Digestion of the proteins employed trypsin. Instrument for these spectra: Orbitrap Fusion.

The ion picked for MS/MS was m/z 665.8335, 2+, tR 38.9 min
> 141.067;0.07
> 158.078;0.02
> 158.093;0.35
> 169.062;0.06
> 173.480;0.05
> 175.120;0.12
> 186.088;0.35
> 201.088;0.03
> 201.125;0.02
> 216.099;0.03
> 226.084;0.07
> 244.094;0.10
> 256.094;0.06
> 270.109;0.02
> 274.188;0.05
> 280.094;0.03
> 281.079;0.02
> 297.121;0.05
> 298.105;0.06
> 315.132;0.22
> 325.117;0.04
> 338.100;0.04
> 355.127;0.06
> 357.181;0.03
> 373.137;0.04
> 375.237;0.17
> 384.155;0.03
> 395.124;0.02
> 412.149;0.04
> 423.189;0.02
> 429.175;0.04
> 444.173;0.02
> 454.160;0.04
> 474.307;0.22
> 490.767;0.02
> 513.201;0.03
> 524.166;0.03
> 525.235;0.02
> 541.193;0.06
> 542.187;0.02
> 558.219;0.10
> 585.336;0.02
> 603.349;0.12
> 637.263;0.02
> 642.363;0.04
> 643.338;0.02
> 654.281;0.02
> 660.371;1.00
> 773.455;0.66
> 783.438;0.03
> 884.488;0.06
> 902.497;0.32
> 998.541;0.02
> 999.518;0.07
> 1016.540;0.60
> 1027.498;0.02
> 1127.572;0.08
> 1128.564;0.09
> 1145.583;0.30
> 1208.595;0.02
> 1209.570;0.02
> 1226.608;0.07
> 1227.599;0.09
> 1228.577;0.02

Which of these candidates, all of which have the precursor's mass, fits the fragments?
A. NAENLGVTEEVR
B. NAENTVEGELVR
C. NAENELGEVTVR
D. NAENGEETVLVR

Candidate C.

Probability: 99%
Assigned peaks: a2+ 158.093 | b2-NH3+ 169.062 | y1+ 175.120 | b2+ 186.088 | internal AE 201.088 | internal VT 201.125 | internal EN-CO 216.099 | internal EN-H2O 226.084 | internal EN 244.094 | y2+ 274.188 | b3-H2O+ 297.121 | b3-NH3+ 298.105 | b3+ 315.132 | internal ENE-H2O 355.127 | internal NEL 357.181 | internal ENE 373.137 | y3+ 375.237 | b4-NH3+ 412.149 | b4+ 429.175 | internal AENE 444.173 | y4+ 474.307 | b5-NH3+ 541.193 | b5+ 558.219 | y5-H2O+ 585.336 | y5+ 603.349 | y6-H2O+ 642.363 | y6-NH3+ 643.338 | b6-NH3+ 654.281 | y6+ 660.371 | y7+ 773.455 | y8-H2O+ 884.488 | y8+ 902.497 | y9-H2O+ 998.541 | y9-NH3+ 999.518 | y9+ 1016.540 | y10-H2O+ 1127.572 | y10-NH3+ 1128.564 | y10+ 1145.583